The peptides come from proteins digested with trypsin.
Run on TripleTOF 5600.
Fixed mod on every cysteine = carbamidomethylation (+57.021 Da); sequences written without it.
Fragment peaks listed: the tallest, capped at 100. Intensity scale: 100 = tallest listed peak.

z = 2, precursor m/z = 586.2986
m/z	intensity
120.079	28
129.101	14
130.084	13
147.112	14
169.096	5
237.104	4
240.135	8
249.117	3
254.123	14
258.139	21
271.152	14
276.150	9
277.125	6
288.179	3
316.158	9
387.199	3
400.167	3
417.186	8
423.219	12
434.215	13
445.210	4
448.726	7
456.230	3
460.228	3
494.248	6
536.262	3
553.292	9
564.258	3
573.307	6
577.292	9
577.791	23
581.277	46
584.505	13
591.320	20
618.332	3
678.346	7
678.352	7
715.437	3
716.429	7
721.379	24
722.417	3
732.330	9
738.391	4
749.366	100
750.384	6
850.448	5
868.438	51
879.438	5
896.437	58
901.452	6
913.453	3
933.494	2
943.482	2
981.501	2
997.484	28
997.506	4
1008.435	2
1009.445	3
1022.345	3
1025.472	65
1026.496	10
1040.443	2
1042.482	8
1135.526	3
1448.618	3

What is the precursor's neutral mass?
1170.583 Da, the result of (m/z minus 1.00728) times 2.

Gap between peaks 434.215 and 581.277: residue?
The residue mass of phenylalanine (F) is 147.068, which matches the gap of 147.062.

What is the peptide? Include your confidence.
{"NRYFPAFEK": "almost certain, 99%"}

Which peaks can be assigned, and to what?
| m/z | ion |
|---|---|
| 749.366 | b6 |
| 1025.472 | b8 |
| 896.437 | b7 |
| 581.277 | b4 |
| 997.484 | a8 |
| 120.079 | immonium F |
| 721.379 | a6 |
| 577.791 | prec-NH3++ |
| 591.320 | y5 |
| 129.101 | y1-H2O |
| 254.123 | b2-NH3 |
| 147.112 | y1 |
| 271.152 | b2 |
| 130.084 | y1-NH3 |
| 434.215 | b3 |
| 423.219 | y3 |
| 577.292 | prec-H2O++ |
| 553.292 | a4 |
| 417.186 | b3-NH3 |
| 448.726 | b7++ |
| 678.346 | b5 |
| 901.452 | y7 |
| 573.307 | y5-H2O |
| 169.096 | internal-PA |
| 445.210 | internal-PAFE |
| 738.391 | y6 |
| 564.258 | b4-NH3 |

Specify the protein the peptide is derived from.
Glutathione S-transferase A3 (Gsta3, P30115), residues 130 to 138.